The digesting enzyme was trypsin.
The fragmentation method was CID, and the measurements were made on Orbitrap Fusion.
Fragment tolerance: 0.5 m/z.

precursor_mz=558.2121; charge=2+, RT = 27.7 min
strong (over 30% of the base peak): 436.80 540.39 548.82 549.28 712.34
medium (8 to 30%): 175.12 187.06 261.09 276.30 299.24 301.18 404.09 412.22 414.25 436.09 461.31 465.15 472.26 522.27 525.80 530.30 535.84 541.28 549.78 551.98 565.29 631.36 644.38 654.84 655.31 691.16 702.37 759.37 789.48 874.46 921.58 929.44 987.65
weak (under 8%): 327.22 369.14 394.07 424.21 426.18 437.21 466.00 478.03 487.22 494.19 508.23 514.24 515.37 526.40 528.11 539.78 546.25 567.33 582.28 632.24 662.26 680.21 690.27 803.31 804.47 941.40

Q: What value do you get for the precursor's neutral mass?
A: 1114.410 Da, found by subtracting 1.00728 from the m/z and multiplying the difference by 2.

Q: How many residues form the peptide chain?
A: It contains 9 residues.

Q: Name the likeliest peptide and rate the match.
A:
  GEGC[Carbamidomethyl]FEC[Carbamidomethyl]TR (0.99)

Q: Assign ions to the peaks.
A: 549.28 (p-H2O^2), 436.80 (y6^2), 712.34 (y5), 929.44 (y7), 436.09 (y3), 565.29 (y4), 465.15 (y7^2), 404.09 (b4), 175.12 (y1), 187.06 (b2), 276.30 (y2), 662.26 (b6-H2O), 680.21 (b6), 941.40 (b8)

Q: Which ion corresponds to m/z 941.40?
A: The identity of the m/z 941.40 peak is b8: the first 8 residues (GEGCFECT), charge 1+.